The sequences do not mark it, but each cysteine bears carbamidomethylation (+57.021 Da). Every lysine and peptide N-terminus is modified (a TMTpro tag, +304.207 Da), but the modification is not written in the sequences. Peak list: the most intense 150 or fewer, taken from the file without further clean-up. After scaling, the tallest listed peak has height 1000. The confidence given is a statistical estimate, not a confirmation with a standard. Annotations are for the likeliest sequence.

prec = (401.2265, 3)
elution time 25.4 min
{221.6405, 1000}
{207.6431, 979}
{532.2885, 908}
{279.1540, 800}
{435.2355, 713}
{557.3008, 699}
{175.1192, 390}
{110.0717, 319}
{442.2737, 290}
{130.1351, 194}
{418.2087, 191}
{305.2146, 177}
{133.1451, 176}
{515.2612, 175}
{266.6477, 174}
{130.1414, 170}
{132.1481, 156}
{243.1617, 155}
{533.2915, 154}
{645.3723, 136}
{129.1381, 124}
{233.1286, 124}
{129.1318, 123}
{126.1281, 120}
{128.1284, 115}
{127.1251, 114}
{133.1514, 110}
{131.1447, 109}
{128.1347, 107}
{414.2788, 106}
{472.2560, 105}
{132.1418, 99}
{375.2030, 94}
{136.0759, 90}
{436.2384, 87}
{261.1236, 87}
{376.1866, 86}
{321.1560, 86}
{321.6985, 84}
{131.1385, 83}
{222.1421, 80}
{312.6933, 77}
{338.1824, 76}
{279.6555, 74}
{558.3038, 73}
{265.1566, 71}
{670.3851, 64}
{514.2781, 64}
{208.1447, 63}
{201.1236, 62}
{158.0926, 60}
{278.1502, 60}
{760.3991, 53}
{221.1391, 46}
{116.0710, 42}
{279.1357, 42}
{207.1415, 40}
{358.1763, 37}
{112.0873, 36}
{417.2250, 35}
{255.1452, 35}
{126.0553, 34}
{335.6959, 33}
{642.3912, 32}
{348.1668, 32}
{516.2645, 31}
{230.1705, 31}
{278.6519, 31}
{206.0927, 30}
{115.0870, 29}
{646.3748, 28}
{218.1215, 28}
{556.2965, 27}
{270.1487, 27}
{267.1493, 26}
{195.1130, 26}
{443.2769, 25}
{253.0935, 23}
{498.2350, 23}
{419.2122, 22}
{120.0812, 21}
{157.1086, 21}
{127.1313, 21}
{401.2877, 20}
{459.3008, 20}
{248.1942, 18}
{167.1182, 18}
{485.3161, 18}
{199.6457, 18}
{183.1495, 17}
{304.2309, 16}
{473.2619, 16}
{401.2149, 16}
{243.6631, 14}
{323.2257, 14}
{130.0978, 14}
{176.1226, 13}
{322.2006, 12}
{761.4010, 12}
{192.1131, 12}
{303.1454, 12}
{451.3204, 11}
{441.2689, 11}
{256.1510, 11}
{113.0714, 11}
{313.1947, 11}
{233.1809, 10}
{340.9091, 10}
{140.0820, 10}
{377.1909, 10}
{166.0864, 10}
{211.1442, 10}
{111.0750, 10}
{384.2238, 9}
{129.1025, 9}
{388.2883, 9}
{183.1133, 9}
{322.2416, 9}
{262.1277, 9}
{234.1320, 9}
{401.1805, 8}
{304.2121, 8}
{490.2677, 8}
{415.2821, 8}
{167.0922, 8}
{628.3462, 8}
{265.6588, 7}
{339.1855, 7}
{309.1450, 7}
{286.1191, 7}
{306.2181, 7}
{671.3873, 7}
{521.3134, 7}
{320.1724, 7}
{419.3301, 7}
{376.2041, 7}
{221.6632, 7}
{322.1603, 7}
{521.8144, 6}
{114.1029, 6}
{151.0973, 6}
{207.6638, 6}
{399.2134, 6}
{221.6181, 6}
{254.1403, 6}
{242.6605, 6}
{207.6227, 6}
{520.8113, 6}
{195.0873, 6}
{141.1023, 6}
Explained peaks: 221.6405 b1++, 532.2885 y4, 279.1540 b2++, 435.2355 y3, 557.3008 b2, 175.1192 y1, 110.0717 immonium H, 442.2737 b1, 130.1351 reporter, 418.2087 y3-NH3, 305.2146 cleaved tag, 133.1451 reporter, 515.2612 y4-NH3, 266.6477 y4++, 130.1414 reporter, 132.1481 reporter, 533.2915 y4 M+1, 645.3723 y5, 129.1381 reporter, 233.1286 int(PY-CO), 129.1318 reporter, 126.1281 reporter, 128.1284 reporter, 127.1251 reporter, 133.1514 reporter, 131.1447 reporter, 128.1347 reporter, 414.2788 a1, 132.1418 reporter, 136.0759 immonium Y, 436.2384 y3 M+1, 261.1236 int(PY), 321.1560 y2-NH3, 131.1385 reporter, 222.1421 b1++ M+1, 338.1824 y2, 279.6555 b2++ M+1, 558.3038 b2 M+1, 670.3851 b3, 514.2781 b6++, 158.0926 y1-NH3, 760.3991 y6, 358.1763 int(PPY), 112.0873 immonium R-NH3, 417.2250 y3-H2O, 335.6959 b3++, 642.3912 a3, 516.2645 y4-NH3 M+1, 646.3748 y5 M+1, 218.1215 y3++, 270.1487 b2-H2O++, 267.1493 y4++ M+1, 195.1130 int(PP), 443.2769 b1 M+1, 419.2122 y3-NH3 M+1, 157.1086 y1-H2O, 127.1313 reporter, 167.1182 int(PP-CO), 183.1495 int(LP-CO), 176.1226 y1 M+1, 761.4010 y6 M+1, 211.1442 int(LP), 111.0750 immonium H M+1, 384.2238 b4++, 262.1277 int(PY) M+1, 234.1320 int(PY-CO) M+1, 415.2821 a1 M+1, 628.3462 y5-NH3, 339.1855 y2 M+1, 306.2181 cleaved tag M+1, 671.3873 b3 M+1, 320.1724 y2-H2O, 322.1603 y2-NH3 M+1, 254.1403 y6+++
Candidates:
1. HDLPPYR: firm, 99%
Modified residues: only the fixed ones
Chemical formula: C49[13C]7H85N13[15N]2O14
Calculated mass: 1200.6576 Da
Share of listed intensity explained: 77%
Protein match: Cell cycle and apoptosis regulator protein 2 (CCAR2, Q8N163)
Measured neutral mass: 1200.658 Da
Order not shown by the fragments: none

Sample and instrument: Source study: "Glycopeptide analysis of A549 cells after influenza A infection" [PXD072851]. The sample: organism: Homo sapiens; influenza A virus; strain: A549; material: cells; fraction: F13. For digestion, trypsin was used. Dissociation method: HCD.